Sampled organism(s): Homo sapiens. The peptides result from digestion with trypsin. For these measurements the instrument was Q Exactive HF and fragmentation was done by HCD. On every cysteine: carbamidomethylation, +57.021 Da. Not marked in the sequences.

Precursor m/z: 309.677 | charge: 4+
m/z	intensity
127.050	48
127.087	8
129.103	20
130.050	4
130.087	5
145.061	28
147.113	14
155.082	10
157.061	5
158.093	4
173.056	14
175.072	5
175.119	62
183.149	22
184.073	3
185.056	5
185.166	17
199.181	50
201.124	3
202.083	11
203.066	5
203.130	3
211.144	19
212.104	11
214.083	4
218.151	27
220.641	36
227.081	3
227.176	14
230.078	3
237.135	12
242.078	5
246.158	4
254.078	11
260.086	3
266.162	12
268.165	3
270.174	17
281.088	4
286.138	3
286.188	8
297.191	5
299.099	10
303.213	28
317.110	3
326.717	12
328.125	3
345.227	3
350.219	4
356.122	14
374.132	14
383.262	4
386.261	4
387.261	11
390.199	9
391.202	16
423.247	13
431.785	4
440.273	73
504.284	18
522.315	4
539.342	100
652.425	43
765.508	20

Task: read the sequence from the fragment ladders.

The precursor at m/z 309.677, charge 4+, has a neutral mass of 1234.679 Da.

The y series is read from the C-terminus and starts from water plus a proton (19.018):
y1 175.119: +156.101 = R
y2 303.213: +128.094 = K
y3 440.273: +137.060 = H
y4 539.342: +99.069 = V
y5 652.425: +113.083 = L/I
y6 765.508: +113.083 = L/I
Last y -> MH+ (whole peptide): 470.18 = unidentified residues

b series, read from the N-terminus, starting from a proton (1.007):
b2 173.056: +172.049 = a gap (could be D + G, in either order)
b3 260.086: +87.030 = S
b4 317.110: +57.024 = G
b5 374.132: +57.022 = G

Joining the ladders at b 374.132 and y 765.508: 97.05 = P

Partial sequence: [gap 172.049]SGGPLLVHKR. L stands for leucine or isoleucine, which have the same mass.

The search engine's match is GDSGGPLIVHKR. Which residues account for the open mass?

The gap of 172.049 is GD, calculated 172.048.
Whole peptide: calculated 1234.678 Da, measured 1234.679.

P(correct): 0.99
Fragment annotation:
y1: 175.119
y2: 303.213
y3: 440.273
y3 2+: 220.641
y4: 539.342
y4 2+: 270.174
y5: 652.425
y5 2+: 326.717
y6: 765.508
y6 2+: 383.262
y7 2+: 431.785
b2: 173.056
b3: 260.086
b4: 317.110
b5: 374.132
y1-NH3: 158.093
y2-NH3: 286.188
y3-NH3: 423.247
y4-NH3: 522.315
b3-H2O: 242.078
b4-H2O: 299.099
b5-H2O: 356.122
a2: 145.061
GP-CO internal: 127.087
GP internal: 155.082
DS-CO internal: 175.072
PL-CO internal: 183.149
SGG-H2O internal: 184.073
DS-H2O internal: 185.056
LI-CO internal: 199.181
SGG internal: 202.083
DS internal: 203.066
PL internal: 211.144
GGP internal: 212.104
LI internal: 227.176
VH internal: 237.135
HK internal: 266.162
GPL internal: 268.165
IVH internal: 350.219